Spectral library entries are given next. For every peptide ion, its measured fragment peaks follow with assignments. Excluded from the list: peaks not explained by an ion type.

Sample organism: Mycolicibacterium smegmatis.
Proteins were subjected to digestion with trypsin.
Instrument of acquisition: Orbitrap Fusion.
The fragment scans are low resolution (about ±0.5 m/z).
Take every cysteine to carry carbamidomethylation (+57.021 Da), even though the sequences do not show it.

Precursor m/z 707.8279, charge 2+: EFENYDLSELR
136.07 50 Imm-Y
175.10 29 y_1
249.22 88 a_2
259.05 42 b_2-H2O
288.24 69 y_2
388.23 19 b_3-H2O
417.33 23 y_3
504.27 93 y_4
617.38 98 y_5
618.29 47 y_5 iso1
732.38 100 y_6
733.32 50 y_6 iso1
895.48 62 y_7
1009.57 86 y_8
1010.45 38 y_8 iso1
1138.58 59 y_9
Estimated confidence: confident

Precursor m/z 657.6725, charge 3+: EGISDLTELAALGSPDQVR
157.18 17 y_1-H2O
175.09 23 y_1
187.16 21 b_2
282.27 18 b_3-H2O
402.34 31 y_3
484.15 10 b_5-H2O
614.35 18 y_5
684.34 10 y_6-NH3
701.33 22 y_6
758.40 100 y_7
759.47 40 y_7 iso1
827.40 16 b_8-H2O or y_16-H2O²⁺
845.54 18 b_8
871.51 16 y_8
942.61 14 y_9
Estimated confidence: confident

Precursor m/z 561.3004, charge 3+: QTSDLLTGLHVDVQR
175.17 68 y_1
213.07 25 b_2-NH3
377.37 100 y_6²⁺
402.17 58 y_3
409.12 20 b_8²⁺
415.16 52 b_4-NH3
462.44 23 y_8²⁺
512.65 54 y_9²⁺
517.23 50 y_4
524.92 34 b_10-H2O²⁺
555.50 70 precursor-H2O³⁺
569.54 56 y_10²⁺
616.29 73 y_5
625.93 22 y_11²⁺
753.35 52 y_6
923.55 32 y_8
1024.57 42 y_9
1025.67 22 y_9 iso1
Estimated confidence: confident

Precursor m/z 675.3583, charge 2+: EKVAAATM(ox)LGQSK
129.14 100 y_1-H2O
147.16 24 y_1
240.13 36 b_2-H2O
258.18 15 b_2
339.25 17 b_3-H2O
345.27 27 y_3-NH3
357.27 26 b_3
499.38 14 b_5
1075.60 14 y_11-NH3
Estimated confidence: confident

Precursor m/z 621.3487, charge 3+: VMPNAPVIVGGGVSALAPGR
175.13 30 y_1
203.10 41 a_2
231.06 19 b_2
329.19 70 y_3
400.18 72 y_4
401.23 16 y_4 iso1
513.29 67 y_5 or b_5
584.35 48 y_6
671.39 100 y_7
672.31 30 y_7 iso1
691.38 21 b_7-H2O
709.37 19 b_7
768.31 35 y_17²⁺
884.52 18 y_10
941.52 62 y_11
942.51 24 y_11 iso1
1040.55 16 y_12
Estimated confidence: confident